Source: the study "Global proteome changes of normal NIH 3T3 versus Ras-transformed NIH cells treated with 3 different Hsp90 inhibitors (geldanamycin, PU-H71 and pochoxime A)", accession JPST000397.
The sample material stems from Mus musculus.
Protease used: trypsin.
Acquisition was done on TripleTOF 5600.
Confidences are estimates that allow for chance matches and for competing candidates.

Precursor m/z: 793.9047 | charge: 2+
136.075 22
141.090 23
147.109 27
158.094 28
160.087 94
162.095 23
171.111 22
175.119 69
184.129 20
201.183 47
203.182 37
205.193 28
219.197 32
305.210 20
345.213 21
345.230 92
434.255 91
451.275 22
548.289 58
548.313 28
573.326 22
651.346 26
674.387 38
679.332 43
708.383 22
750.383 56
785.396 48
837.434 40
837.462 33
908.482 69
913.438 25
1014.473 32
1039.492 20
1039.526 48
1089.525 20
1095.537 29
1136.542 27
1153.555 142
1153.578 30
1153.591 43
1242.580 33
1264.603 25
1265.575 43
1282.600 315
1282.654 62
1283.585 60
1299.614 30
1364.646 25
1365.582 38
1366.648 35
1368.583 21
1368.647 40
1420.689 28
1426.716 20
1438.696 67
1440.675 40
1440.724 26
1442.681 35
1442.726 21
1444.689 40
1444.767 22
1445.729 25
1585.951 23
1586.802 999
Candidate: [iTRAQ8plex]-ENMAYTVEGIR
Chance of being right: 0.99
Modified residues: an iTRAQ 8-plex tag on the N-terminus | Formula: C61[13C]7H111N18[15N]O22S | Intensity explained: 35% | Bonds covered: 9 of 10 | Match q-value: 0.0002 | From protein: Cytochrome b-c1 complex subunit 2, mitochondrial (Uqcrc2, Q9DB77) | Species: Mus musculus | Precursor neutral mass: 1585.795 Da | Order taken from the database: V7-E8
Assigned peaks:
136.08,immonium Y
158.09,y1-NH3
175.12,y1
305.21,whole tag
345.23,y3
434.26,b1
548.29,b2
573.33,y5
651.35,a3
674.39,y6
679.33,b3
750.38,b4
785.40,prec-NH3++
837.43,y7
908.48,y8
913.44,b5
1014.47,b6
1039.53,y9
1095.54,b7-H2O
1136.54,y10-NH3
1153.58,y10
1242.58,b8
1282.60,b9-NH3
1299.61,b9